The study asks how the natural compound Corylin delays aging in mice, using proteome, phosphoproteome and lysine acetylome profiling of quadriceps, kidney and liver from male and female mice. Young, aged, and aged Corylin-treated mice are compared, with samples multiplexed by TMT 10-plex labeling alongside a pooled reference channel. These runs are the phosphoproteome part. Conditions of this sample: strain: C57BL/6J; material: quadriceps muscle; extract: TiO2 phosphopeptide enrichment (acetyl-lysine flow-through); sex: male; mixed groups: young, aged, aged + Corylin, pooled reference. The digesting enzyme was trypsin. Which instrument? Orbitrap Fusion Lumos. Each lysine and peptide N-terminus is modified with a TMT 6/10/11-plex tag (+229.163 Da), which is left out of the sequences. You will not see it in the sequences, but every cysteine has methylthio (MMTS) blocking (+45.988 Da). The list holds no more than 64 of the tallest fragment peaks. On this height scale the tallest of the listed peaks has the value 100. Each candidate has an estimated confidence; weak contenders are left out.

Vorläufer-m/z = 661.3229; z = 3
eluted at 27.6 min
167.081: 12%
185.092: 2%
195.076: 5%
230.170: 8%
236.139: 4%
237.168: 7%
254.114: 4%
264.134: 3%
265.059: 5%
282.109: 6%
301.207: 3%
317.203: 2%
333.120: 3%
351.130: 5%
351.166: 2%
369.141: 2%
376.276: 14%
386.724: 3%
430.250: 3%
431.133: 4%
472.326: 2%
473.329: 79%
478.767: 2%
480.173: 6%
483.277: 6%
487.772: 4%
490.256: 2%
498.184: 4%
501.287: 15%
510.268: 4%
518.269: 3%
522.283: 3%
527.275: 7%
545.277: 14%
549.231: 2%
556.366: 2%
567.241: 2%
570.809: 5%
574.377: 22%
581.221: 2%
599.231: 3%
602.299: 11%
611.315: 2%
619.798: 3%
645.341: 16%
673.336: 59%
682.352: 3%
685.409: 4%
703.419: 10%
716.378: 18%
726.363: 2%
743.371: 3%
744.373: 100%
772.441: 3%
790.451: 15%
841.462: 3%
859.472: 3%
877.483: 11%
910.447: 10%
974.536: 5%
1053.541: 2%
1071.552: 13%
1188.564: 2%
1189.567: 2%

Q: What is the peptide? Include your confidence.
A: AEDGAAPS(ph)PSSETPK (prob. 0.99)

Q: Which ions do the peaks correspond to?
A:
* 376.276 = y1
* 473.329 = y2
* 237.168 = y2^2
* 574.377 = y3
* 703.419 = y4
* 790.451 = y5
* 877.483 = y6
* 974.536 = y7
* 487.772 = y7^2
* 619.798 = y9^2
* 301.207 = b1
* 430.250 = b2
* 545.277 = b3
* 602.299 = b4
* 673.336 = b5
* 744.373 = b6
* 556.366 = y3-H2O
* 685.409 = y4-H2O
* 772.441 = y5-H2O
* 386.724 = y5-H2O^2
* 859.472 = y6-H2O
* 478.767 = y7-H2O^2
* 522.283 = y8-H3PO4^2
* 570.809 = y9-H3PO4^2
* 726.363 = b6-H2O
* 910.447 = b8-H3PO4
* 645.341 = a5
* 716.378 = a6
* 167.081 = int PS-H2O
* 185.092 = int PS
* 265.059 = int PS(ph)
* 230.170 = cleaved tag

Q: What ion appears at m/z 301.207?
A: m/z 301.207 is assigned as b1, that is, the first residue (A), charge 1+.